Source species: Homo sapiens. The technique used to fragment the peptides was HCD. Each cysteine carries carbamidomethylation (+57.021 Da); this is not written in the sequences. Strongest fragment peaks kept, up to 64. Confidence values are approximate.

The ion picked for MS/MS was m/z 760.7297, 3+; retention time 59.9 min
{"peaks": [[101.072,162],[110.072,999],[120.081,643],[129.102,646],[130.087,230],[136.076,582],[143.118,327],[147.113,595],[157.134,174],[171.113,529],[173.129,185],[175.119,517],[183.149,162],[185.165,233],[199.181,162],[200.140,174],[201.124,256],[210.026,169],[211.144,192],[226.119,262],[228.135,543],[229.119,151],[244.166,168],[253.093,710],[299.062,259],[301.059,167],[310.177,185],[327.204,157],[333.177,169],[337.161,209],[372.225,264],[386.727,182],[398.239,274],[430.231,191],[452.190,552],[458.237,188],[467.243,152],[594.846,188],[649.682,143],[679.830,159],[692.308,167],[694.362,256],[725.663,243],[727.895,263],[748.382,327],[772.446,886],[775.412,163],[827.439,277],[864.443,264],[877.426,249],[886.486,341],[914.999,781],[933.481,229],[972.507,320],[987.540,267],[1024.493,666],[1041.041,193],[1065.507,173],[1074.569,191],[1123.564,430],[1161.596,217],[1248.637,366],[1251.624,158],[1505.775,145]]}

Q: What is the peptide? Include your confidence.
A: AQHDPLLTGVSSSTNPFRPQK
Conf.: high
Alternatives: n/a

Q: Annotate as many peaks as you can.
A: immonium Q (101.072), immonium H (110.072), immonium F (120.081), y1-H2O (129.102), y1-NH3 (130.087), y1 (147.113), internal PL-CO (183.149), internal PL (211.144), internal PQ (226.119), internal HD (253.093), b3 (337.161), y3 (372.225), y6^2 (386.727), b4 (452.190), b9-H2O^2 (458.237), b9^2 (467.243), y19^3 (694.362), y6 (772.446), b7 (775.412), y7 (886.486), y17^2 (914.999), b9 (933.481), y18^2 (972.507), y8 (987.540), y19^2 (1041.041), y9 (1074.569), y10 (1161.596), y11 (1248.637), y14 (1505.775)